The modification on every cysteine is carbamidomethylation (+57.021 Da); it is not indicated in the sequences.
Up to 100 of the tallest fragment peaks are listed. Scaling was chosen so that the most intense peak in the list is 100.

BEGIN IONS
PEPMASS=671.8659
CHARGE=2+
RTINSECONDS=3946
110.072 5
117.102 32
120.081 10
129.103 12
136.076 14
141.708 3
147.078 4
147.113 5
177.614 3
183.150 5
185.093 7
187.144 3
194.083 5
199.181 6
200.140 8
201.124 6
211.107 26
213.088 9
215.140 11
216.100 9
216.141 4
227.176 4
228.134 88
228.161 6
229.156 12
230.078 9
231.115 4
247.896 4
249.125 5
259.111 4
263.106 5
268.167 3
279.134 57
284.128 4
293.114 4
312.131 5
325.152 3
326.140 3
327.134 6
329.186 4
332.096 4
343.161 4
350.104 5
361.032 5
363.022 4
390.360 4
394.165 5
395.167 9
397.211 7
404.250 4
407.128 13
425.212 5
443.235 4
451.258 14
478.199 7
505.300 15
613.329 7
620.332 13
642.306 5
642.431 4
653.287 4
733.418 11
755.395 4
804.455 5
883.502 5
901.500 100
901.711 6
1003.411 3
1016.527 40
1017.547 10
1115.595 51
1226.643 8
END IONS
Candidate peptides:
- VQVDPALDTSGIK (0.99)
Modified residues: none; Chemical formula: C58H99N15O21; Monoisotopic mass: 1341.7140 Da; Intensity explained: 55%; Bonds covered: 9 of 12; Protein: Filamin-C isoform X1 (flncb, A0AC58J9J5); Location: 1292-1304; Taxon: Danio rerio; Residues whose order the peaks leave open: V1-Q2, S10-I12
Ions assigned:
y(1)-H2O 129.103
y(1) 147.113
internal DP-CO 185.093
a(2) 200.140
b(2)-NH3 211.107
internal DP 213.088
b(2) 228.134
internal QVD 343.161
internal DPAL 397.211
y(4) 404.250
y(9)++ 451.258
y(5) 505.300
y(12)-H2O++ 613.329
y(6) 620.332
y(7) 733.418
y(8) 804.455
y(9)-H2O 883.502
y(9) 901.500
y(10) 1016.527
y(11) 1115.595
y(12)-NH3 1226.643

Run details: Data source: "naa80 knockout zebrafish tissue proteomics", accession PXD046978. Material from Danio rerio was analysed. Tissue lysis in NP-40 buffer, reduction/alkylation, protein aggregation capture on magnetic beads, trypsin/LysC digestion, C18 desalting; nanoLC 50 cm C18, 195 min gradient, Orbitrap Exploris 480 DDA Top15 HCD. Sample conditions: material: gut; genotype: wild type. Digestion was done with trypsin. Data were collected with HCD fragmentation on Orbitrap Exploris 480.